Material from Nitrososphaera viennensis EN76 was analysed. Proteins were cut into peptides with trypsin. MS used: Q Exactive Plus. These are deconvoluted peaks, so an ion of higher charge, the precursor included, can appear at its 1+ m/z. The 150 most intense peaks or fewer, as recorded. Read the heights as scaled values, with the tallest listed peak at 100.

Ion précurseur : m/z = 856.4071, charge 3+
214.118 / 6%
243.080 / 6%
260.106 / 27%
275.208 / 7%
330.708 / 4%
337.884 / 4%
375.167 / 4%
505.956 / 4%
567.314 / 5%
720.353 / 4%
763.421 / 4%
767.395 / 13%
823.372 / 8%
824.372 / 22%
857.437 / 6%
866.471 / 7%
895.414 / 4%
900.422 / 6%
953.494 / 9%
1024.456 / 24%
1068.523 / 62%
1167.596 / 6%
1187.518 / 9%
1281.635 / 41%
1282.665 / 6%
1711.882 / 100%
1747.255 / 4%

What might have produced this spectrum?
MQPDHSITNYVNVDSVAEYEKK
How sure: high

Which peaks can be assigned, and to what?
y9	1068.523
y11	1281.635
b2	260.106
b9	1024.456
y6	767.395
y8	953.494
b10	1187.518
y2	275.208
y7	866.471
VN internal	214.118
y10	1167.596
b2-NH3	243.080
y4	567.314

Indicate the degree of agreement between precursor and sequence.
Compared with the calculated m/z (856.4076), the error amounts to -0.6 ppm.

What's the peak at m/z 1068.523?
What appears at m/z 1068.523 is y9, namely the last 9 residues (DSVAEYEKK), charge 1+.

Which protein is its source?
Putative glyoxalase/bleomycin resistance domain protein (NVIE_014480, A0A060HGD4), residues 69 to 90.